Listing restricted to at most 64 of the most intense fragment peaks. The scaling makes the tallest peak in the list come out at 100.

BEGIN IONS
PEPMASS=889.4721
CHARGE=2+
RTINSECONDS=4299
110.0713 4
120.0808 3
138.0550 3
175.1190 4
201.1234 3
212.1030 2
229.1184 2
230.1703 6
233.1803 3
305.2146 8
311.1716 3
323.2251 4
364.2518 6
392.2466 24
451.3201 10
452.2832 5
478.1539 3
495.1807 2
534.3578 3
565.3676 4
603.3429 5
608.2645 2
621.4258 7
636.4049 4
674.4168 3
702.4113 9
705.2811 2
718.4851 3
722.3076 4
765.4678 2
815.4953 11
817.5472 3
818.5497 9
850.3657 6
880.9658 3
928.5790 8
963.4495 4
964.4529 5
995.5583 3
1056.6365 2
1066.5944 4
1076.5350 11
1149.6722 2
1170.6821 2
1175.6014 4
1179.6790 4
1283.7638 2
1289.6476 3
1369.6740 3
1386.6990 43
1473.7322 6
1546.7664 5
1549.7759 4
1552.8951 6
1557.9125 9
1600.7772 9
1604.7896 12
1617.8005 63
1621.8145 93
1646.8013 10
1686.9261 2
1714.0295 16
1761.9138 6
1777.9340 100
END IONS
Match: [+304.2071]-SPNVLLQNLC[+57.0215]C[+57.0215]R
Certainty: 0.99
Other contenders: none
PTMs: a TMTpro tag on the N-terminus, carbamidomethylation on C10 and carbamidomethylation on C11; Formula: C68[13C]7H129N21[15N]2O22S2; Theoretical neutral mass: 1776.9299 Da; Matched intensity: 46%; Cleavages seen: 10 of 11; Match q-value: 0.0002; From protein: Tubulin gamma complex component 3 (Tubgcp3, A0A8I6GLP6); Location: 8-19; Measured neutral mass: 1776.930 Da
Matched peaks:
175.1190 y1
305.2146 tag ion
311.1716 internal PNV
364.2518 a1
392.2466 b1
478.1539 y3-NH3
495.1807 y3
603.3429 b3
608.2645 y4
674.4168 a4
702.4113 b4
705.2811 y5-NH3
722.3076 y5
815.4953 b5
850.3657 y6
880.9658 parent-NH3(2+)
928.5790 b6
963.4495 y7
964.4529 y7+i
1056.6365 b7
1076.5350 y8
1170.6821 b8
1175.6014 y9
1283.7638 b9
1289.6476 y10
1369.6740 y11-NH3
1386.6990 y11
1777.9340 parent

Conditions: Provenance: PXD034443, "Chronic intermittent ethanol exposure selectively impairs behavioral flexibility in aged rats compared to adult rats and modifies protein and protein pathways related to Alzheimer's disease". Sample species: Rattus norvegicus. Conditions of this sample: material: hippocampus; time: young adult (8 weeks old at start); tmt mix: ethanol gavage and water gavage rats; fraction: 13. The digesting enzyme was trypsin. Measured on Q Exactive HF.